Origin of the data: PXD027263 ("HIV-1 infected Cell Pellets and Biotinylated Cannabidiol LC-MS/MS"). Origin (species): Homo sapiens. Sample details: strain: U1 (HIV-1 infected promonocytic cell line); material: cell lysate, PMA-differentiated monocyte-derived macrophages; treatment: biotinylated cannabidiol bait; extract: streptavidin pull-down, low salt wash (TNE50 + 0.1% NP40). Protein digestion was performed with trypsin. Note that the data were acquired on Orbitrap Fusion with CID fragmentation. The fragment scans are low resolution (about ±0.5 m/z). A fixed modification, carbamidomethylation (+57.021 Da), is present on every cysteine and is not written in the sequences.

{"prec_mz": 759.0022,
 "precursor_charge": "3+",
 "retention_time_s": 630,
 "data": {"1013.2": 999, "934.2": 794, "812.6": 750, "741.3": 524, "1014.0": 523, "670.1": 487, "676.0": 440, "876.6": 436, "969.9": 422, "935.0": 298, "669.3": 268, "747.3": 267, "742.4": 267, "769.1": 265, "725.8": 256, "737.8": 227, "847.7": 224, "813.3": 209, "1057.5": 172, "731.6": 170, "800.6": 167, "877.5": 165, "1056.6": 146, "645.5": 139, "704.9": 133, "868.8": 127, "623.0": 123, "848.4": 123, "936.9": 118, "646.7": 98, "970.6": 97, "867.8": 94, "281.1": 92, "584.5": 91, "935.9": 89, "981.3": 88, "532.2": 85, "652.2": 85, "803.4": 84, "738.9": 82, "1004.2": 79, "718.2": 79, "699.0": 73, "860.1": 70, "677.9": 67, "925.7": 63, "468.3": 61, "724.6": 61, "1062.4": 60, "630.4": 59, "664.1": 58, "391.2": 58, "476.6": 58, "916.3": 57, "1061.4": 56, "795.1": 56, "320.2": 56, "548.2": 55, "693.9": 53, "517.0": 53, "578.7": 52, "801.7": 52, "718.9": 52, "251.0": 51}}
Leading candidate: YSSADQSSLM(ox)EESADQAQRR
How sure: 90%
Elemental formula: C89H143N29O39S | Calculated monoisotopic mass: 2273.9819 Da | Precursor error: +1.3 ppm | Cleavages seen: 9 of 19 | Taxon: Homo sapiens | Specificity: one end was not made by the enzyme | Residues whose order the peaks leave open: M10-R20
Annotated peaks: 669.3 y11^2+, 725.8 y12^2+, 769.1 y13^2+, 812.6 y14^2+, 876.6 y15^2+, 934.2 y16^2+, 623.0 y16^3+, 969.9 y17^2+, 1013.2 y18^2+, 676.0 y18^3+, 1056.6 y19^2+, 704.9 y19^3+, 251.0 b2, 652.2 b6, 320.2 b3-H2O, 391.2 b4-H2O